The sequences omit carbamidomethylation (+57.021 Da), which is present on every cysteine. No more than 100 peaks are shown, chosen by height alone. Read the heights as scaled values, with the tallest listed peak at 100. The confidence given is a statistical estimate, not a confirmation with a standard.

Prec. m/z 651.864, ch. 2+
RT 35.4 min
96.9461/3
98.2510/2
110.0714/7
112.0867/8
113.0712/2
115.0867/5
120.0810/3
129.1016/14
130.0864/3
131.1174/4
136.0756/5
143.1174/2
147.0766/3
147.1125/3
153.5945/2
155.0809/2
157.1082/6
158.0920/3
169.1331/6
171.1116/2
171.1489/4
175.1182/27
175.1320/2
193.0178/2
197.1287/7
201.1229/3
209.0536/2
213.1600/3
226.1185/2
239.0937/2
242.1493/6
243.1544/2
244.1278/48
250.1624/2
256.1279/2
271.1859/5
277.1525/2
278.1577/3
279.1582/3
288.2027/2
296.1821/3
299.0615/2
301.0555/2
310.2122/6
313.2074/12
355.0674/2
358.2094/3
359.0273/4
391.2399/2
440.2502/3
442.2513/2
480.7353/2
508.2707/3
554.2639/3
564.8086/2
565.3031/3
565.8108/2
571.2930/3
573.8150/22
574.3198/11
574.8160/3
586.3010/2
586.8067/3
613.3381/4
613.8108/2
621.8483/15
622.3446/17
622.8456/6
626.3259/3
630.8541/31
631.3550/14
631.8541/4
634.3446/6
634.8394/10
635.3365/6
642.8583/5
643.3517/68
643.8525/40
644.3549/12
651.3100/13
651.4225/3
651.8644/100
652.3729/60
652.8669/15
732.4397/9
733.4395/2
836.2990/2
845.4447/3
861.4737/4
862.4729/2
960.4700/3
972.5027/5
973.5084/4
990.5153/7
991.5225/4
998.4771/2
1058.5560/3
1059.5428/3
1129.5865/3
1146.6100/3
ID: RREEPFLSLR
Certainty: very high, 99%
Close rivals: none close
Chemical formula: C57H95N19O16
Share of listed intensity explained: 48%
Bonds covered: 6 of 9
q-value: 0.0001
Protein match: YokE-like PH domain-containing protein (NITMOv2_0928, A0A0K2G9U2)
Protein positions: 115-124
Organism: Nitrospira moscoviensis
Observed mass: 1301.713 Da
Stretches of unproven order: P5-S8
Peak assignments:
  175.1182 y1
  288.2027 y2
  732.4397 y6
  861.4737 y7
  990.5153 y8
  1146.6100 y9
  573.8150 y9^2+
  313.2074 b2
  442.2513 b3
  571.2930 b4
  508.2707 b8^2+
  564.8086 b9^2+
  157.1082 y1-H2O
  158.0920 y1-NH3
  358.2094 y3-NH3
  972.5027 y8-H2O
  1129.5865 y9-NH3
  565.3031 y9-NH3^2+
  296.1821 b2-NH3
  554.2639 b4-NH3
  642.8583 p-H2O^2+
  643.3517 p-NH3^2+
  651.8644 p^2+
  112.0867 Imm-R-NH3
  120.0810 Imm-F
  574.3198 y9^2+ 13C
  574.8160 y9^2+ 13C2
  643.8525 p-NH3^2+ 13C
  644.3549 p-NH3^2+ 13C2
  733.4395 y6 13C
  862.4729 y7 13C
  973.5084 y8-H2O 13C
  991.5225 y8 13C

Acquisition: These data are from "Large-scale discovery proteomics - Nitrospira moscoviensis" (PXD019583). Source species: Nitrospira moscoviensis. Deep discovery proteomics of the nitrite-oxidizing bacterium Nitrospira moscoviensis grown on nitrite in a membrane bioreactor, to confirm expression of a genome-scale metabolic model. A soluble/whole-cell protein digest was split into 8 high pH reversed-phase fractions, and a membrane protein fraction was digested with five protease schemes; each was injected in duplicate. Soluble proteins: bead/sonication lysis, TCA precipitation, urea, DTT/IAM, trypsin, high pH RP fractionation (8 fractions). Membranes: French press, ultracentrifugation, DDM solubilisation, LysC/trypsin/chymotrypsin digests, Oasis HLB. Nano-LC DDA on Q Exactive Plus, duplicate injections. Experimental condition: run type: fraction series; strain: M-1; genome: NZ_CP011801.1; material: cells; medium: NOB mineral salts medium with nitrite; setting: membrane bioreactor, steady state; extract: soluble protein fraction, high pH reversed-phase fractionated; fraction: high pH fraction 4. Proteins were digested with trypsin.